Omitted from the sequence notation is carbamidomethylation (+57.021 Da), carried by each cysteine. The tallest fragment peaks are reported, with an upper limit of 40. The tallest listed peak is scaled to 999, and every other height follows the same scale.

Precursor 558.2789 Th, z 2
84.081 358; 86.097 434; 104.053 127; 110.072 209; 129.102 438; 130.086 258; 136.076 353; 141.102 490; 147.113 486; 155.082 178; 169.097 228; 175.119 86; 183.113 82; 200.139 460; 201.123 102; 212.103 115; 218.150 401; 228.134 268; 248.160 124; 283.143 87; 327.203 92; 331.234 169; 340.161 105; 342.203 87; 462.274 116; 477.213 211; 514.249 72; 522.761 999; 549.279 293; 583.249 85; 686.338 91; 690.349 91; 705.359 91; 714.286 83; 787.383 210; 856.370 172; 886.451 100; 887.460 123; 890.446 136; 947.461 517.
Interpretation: APGGQNEMLAK, 0.99
Modified residues: none
Elemental formula: C46H78N14O16S
Intensity explained: 74%
Backbone bonds with an ion: 9 of 10
Observed mass: 1114.543 Da
Annotated peaks:
imm. K-NH3: 84.08
imm. L/I: 86.10
imm. M: 104.05
y1-H2O: 129.10
y1-NH3: 130.09
a2: 141.10
y1: 147.11
int. PG: 155.08
b2: 169.10
y2-H2O: 200.14
y2-NH3: 201.12
int. PGG: 212.10
y2: 218.15
b4: 283.14
y3: 331.23
int. PGGQ: 340.16
y4: 462.27
y10-NH3++: 514.25
y10++: 522.76
parent-H2O++: 549.28
int. PGGQNE: 583.25
y6: 705.36
y8: 890.45
y9: 947.46

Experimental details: Proteins were proteolysed with trypsin. The technique used to fragment the peptides was HCD.